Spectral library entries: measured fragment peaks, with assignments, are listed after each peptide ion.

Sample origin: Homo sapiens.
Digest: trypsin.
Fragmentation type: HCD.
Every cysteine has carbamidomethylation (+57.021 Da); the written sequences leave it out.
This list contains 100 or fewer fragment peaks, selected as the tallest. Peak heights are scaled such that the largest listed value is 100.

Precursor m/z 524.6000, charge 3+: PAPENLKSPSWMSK
702.854:100 "y12++ M+1"
421.963:99
141.102:92 "a2+"
702.353:78 "y12++"
129.103:75 "y1-H2O+"
822.379:68 "y7+"
464.939:58
836.450:56
169.097:49 "b2+"
344.915:47
735.351:47 "y6+"
364.940:44
319.947:43
341.146:43 "int(PEN)"
234.145:35 "y2+"
185.165:33
950.475:32 "y8+"
446.926:28
284.009:26
454.231:26 "int(PENL)"
147.113:26 "y1+"
400.994:25
227.103:23
738.377:23 "y13++ M+1"
365.186:21 "y3+"
389.989:20
130.087:19 "y1-NH3+"
337.959:18
673.390:18
136.076:18
134.993:18
737.882:17 "y13++"
426.237:17
160.042:17
342.023:16
468.573:16 "y12+++"
262.140:16
298.980:16
332.968:16
560.303:16
362.923:15
213.160:14
189.103:14
159.092:13 "imm(W)"
638.296:13 "y5+"
669.357:12 "int(PENLKS)"
300.996:12
509.237:12 "b5+"
305.986:12
199.108:12
607.223:12
693.350:12 "y12-H2O++"
378.956:11
675.295:11
358.018:11
376.027:11
589.807:11 "y10++ M+1"
368.180:11 "y6++"
120.081:10
622.318:10 "b6+"
249.160:10
589.304:10 "y10++"
216.134:10 "y2-H2O+"
330.952:9
175.119:9
804.373:9 "y7-H2O+"
376.939:9
371.171:9 "int(PSW)"
274.014:9
417.014:9
321.963:9
185.093:8
654.338:8
421.920:7
287.975:6
461.235:6
551.268:6 "y4+"
277.156:6
187.108:5
350.976:5
453.978:5
256.004:5
747.329:5
547.786:5
110.071:5
502.211:5 "int(PSWM)"
582.320:5
507.973:5
949.541:5
594.320:5
492.200:4 "b5-NH3+"
384.720:4
633.333:4
200.139:4
289.991:4
650.302:4
288.982:4
1177.611:4 "y10+"
157.097:4
308.914:4
Probability correct: 99%